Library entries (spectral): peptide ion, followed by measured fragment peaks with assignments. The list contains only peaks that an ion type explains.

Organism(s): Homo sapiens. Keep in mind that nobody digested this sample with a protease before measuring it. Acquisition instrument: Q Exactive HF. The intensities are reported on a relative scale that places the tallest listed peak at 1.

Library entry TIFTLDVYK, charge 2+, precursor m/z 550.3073
84.081  0.071 <immonium K-NH3>, 86.097  0.210 <immonium L/I>, 120.081  0.193 <immonium F>, 129.102  0.105 <y(1)-H2O>, 130.086  0.018 <y(1)-NH3>,
136.075  0.066 <immonium Y>, 147.113  0.048 <y(1)>, 187.144  1.000 <a(2)>, 215.103  0.012 <DV internal>, 215.138  0.130 <b(2)>,
221.127  0.034 <FT-CO internal>, 231.113  0.018 <FT-H2O internal>, 249.123  0.072 <FT internal>, 310.175  0.122 <y(2)>, 328.185  0.013 <LDV internal>,
330.165  0.062 <TLD internal>, 344.197  0.024 <b(3)-H2O>, 409.245  0.044 <y(3)>, 429.236  0.024 <TLDV internal>, 477.234  0.091 <FTLD internal>,
524.269  0.034 <y(4)>, 637.353  0.037 <y(5)>, 738.399  0.041 <y(6)>, 867.454  0.015 <y(7)-H2O>, 885.468  0.111 <y(7)>
Reliability: 99%

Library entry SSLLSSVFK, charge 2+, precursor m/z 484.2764
72.081  0.130 <immonium V>, 84.081  0.054 <immonium K-NH3>, 86.097  1.000 <immonium L/I>, 101.107  0.045 <immonium K>, 120.080  0.101 <immonium F>,
129.102  0.103 <y(1)-H2O>, 147.076  0.315 <a(2)>, 147.112  0.049 <y(1)>, 173.128  0.066 <SL-CO internal>, 175.071  0.207 <b(2)>,
199.179  0.103 <LL-CO internal>, 201.122  0.066 <SL internal>, 227.174  0.050 <LL internal>, 256.128  0.043 <SSV-H2O internal>, 270.143  0.325 <b(3)-H2O>,
274.140  0.029 <SSV internal>, 288.154  0.055 <b(3)>, 294.179  0.210 <y(2)>, 393.244  0.029 <y(3)>, 421.207  0.033 <SSVF internal>,
480.281  0.045 <y(4)>, 567.309  0.361 <y(5)>, 680.394  0.334 <y(6)>, 793.478  0.190 <y(7)>
Reliability: 99%